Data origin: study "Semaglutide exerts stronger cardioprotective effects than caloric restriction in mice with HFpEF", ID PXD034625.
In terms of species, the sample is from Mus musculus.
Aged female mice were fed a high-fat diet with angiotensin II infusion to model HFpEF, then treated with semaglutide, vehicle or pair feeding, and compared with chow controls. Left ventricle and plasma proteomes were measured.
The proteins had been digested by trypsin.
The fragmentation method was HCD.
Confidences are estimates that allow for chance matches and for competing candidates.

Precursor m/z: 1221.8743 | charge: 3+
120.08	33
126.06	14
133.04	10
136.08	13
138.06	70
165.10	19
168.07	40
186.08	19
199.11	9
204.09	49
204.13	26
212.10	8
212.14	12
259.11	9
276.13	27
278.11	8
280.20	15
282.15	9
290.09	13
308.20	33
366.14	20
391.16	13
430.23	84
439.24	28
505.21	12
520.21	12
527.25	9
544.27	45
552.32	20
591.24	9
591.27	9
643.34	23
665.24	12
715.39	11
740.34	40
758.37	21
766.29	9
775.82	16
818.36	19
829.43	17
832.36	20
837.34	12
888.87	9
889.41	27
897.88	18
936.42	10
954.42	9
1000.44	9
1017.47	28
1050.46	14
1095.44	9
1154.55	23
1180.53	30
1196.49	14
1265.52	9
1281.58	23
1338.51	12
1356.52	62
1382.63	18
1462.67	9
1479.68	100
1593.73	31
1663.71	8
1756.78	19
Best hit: FQDEATC[Carbamidomethyl]KDTC[Carbamidomethyl]PPLMLYNPTTYQMDVNPEGK
How sure: 99%
PTMs: carbamidomethylation on C7 and carbamidomethylation on C11
Molecular formula: C157H239N39O54S4
Precursor error: -0.7 ppm
Intensity explained: 72%
Bond coverage: 23 of 30
Observed mass: 3662.601 Da
Stretches of unproven order: F1-Q2, T6-D9, P28-E29, G30-K31
Labelled peaks:
120.08	33 "immonium F"
126.06	14 "unassigned"
133.04	10 "immonium C(cam)"
136.08	13 "immonium Y"
138.06	70 "unassigned"
165.10	19 "unassigned"
168.07	40 "unassigned"
186.08	19 "unassigned"
199.11	9 "internal-PT"
204.09	49 "unassigned"
204.13	26 "y2"
212.10	8 "internal-NP"
212.14	12 "unassigned"
259.11	9 "b2-NH3"
276.13	27 "b2"
278.11	8 "internal-YN"
280.20	15 "unassigned"
282.15	9 "unassigned"
290.09	13 "unassigned"
308.20	33 "internal-PPL"
366.14	20 "unassigned"
391.16	13 "b3"
430.23	84 "y4"
439.24	28 "internal-PPLM"
505.21	12 "internal-TC[Carbamidomethyl]KD"
520.21	12 "b4"
527.25	9 "y5-NH3"
544.27	45 "y5"
552.32	20 "internal-PPLML"
591.24	9 "b5"
591.27	9 "unassigned"
643.34	23 "y6"
665.24	12 "unassigned"
715.39	11 "internal-PPLMLY"
740.34	40 "y13 2+"
758.37	21 "y7"
766.29	9 "unassigned"
775.82	16 "b13 2+"
818.36	19 "unassigned"
829.43	17 "unassigned"
832.36	20 "b14 2+"
837.34	12 "unassigned"
888.87	9 "b15-H2O 2+"
889.41	27 "y8"
897.88	18 "b15 2+"
936.42	10 "unassigned"
954.42	9 "b16 2+"
1000.44	9 "y9-NH3"
1017.47	28 "y9"
1050.46	14 "unassigned"
1095.44	9 "b9"
1154.55	23 "y20 2+"
1180.53	30 "y10"
1196.49	14 "b10"
1265.52	9 "unassigned"
1281.58	23 "y11"
1338.51	12 "b11-H2O"
1356.52	62 "b11"
1382.63	18 "y12"
1462.67	9 "y13-NH3"
1479.68	100 "y13"
1593.73	31 "y14"
1663.71	8 "b14"
1756.78	19 "y15"